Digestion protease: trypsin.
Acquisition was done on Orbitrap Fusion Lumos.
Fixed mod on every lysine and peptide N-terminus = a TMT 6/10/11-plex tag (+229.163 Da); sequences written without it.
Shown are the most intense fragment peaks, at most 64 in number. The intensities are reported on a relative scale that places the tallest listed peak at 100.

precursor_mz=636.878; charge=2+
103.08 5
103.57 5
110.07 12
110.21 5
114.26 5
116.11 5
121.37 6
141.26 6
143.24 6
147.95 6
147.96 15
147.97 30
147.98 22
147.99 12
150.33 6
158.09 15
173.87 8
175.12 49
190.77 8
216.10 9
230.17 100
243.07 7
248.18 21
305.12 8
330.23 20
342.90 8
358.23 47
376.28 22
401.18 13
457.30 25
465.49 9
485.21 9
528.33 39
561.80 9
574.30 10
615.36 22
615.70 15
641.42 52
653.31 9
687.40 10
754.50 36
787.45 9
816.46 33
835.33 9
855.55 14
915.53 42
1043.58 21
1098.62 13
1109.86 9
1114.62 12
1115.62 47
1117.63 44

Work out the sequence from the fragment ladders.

Precursor: m/z 636.878; charge: 2+; neutral mass: 1271.741 Da.

y ions read from the C-terminal end; the starting point is water plus a proton (19.018):
y1 175.12: +156.10 = R
y(n) 816.46: +641.34 = unidentified residues
y(n) 915.53: +99.07 = V
Between the last y ion and the whole peptide (MH+): 357.22 = Q with the terminal +229.16

b series, read from the N-terminus, beginning at a proton (1.007):
b1 358.23: +357.22 = Q with the terminal +229.16
b2 457.30: +99.07 = V
b3 528.33: +71.03 = A
b4 641.42: +113.09 = L/I
b5 754.50: +113.08 = L/I
b6 855.55: +101.05 = T
Interval from the last b ion to the full peptide (MH+ less H2O): 399.19 = unidentified residues

Between the cleavages of b 855.55 and y 175.12, by the precursor mass: 243.09 = a gap (could be D + Q, or E + N, or G + W, in either order)

Putting the steps together: QVALLT{243.09}R. This is not a full sequence. I and L are not distinguished.

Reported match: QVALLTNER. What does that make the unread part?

243.09 = NE (calculated 243.086)
The whole peptide comes to 1271.740 Da, against 1271.741 measured.

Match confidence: 0.99
Fragment assignments: {"230.17": "whole tag", "641.42": "b4", "175.12": "y1", "358.23": "b1", "915.53": "y8", "528.33": "b3", "754.50": "b5", "816.46": "y7", "457.30": "b2", "330.23": "a1", "158.09": "y1-NH3", "855.55": "b6", "401.18": "y3-NH3", "216.10": "int TN"}